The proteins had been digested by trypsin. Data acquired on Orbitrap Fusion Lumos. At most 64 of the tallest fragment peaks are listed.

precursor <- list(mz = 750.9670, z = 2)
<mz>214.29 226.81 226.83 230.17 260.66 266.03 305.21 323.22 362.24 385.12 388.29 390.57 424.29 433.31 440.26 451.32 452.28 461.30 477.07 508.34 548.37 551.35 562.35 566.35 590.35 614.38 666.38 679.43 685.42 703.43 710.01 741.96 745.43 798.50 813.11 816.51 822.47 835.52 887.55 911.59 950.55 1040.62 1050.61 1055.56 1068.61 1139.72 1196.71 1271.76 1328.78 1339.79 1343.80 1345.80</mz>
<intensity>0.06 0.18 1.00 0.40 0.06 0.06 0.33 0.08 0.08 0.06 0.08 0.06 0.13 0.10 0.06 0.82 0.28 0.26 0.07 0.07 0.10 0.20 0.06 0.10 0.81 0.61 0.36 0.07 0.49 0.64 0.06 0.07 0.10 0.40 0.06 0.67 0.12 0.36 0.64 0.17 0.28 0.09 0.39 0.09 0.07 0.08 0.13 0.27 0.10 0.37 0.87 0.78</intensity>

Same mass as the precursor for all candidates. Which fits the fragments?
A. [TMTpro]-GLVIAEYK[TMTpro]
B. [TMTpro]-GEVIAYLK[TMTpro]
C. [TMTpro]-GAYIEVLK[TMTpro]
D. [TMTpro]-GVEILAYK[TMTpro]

D, sequence [TMTpro]-GVEILAYK[TMTpro]. The number of matched b and y ions is 6 for A, 8 for B, 4 for C and 13 for D.

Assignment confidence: 0.99
Peaks accounted for: 305.21 = intact tag | 362.24 = b1 | 433.31 = a2 | 451.32 = y1 | 461.30 = b2 | 562.35 = a3 | 590.35 = b3 | 614.38 = y2 | 685.42 = y3 | 703.43 = b4 | 741.96 = parent-18^2+ | 798.50 = y4 | 816.51 = b5 | 887.55 = b6 | 911.59 = y5 | 1040.62 = y6 | 1050.61 = b7